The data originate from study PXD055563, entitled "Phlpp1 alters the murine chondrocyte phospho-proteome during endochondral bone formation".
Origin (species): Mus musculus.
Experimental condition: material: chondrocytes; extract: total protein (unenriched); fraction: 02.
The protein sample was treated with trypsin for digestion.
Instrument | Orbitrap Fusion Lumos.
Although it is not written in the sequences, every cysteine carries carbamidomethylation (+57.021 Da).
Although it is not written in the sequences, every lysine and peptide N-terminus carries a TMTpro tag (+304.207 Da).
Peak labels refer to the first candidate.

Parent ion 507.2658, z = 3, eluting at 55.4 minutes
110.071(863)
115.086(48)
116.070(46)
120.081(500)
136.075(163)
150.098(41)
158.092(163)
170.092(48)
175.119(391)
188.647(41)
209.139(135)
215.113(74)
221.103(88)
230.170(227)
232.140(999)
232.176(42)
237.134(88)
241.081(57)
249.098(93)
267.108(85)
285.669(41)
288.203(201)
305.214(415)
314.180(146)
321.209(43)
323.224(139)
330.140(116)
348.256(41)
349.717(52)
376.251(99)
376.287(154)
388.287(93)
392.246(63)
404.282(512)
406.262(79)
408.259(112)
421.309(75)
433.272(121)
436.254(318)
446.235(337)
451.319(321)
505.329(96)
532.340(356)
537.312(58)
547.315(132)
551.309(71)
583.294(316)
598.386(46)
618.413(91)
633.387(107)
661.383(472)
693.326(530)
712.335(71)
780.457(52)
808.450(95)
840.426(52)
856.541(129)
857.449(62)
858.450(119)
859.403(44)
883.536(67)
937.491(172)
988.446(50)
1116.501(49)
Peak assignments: 175.119 (y1 +R); 232.140 (y2 +G); 446.235 (y4 +VN(deam)); 583.294 (y5 +H); 712.335 (y6 +E); 859.403 (y7 +F); 988.446 (y8 +E); 1116.501 (y9 +Q); 404.282 (b1 +V); 532.340 (b2 +Q); 661.383 (b3 +E); 808.450 (b4 +F); 937.491 (b5 +E); 158.092 (y1-NH3); 215.113 (y2-NH3); 330.140 (y3-NH3); 376.287 (a1); 633.387 (a3); 780.457 (a4); 209.139 (internal-HV-CO); 237.134 (internal-HV); 249.098 (internal-EH-H2O); 267.108 (internal-EH); 110.071 (H immonium); 120.081 (F immonium); 305.214 (tag ion)
Top hit: VQEFEHVN(deam)GR - 99%
Monoisotopic mass: 1518.7751 Da
Precursor mass error: +0.3 ppm
Explained intensity: 62%
Bond coverage: 8 of 9
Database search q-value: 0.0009
Organism: Mus musculus
Residues the ladder does not order: V7-N8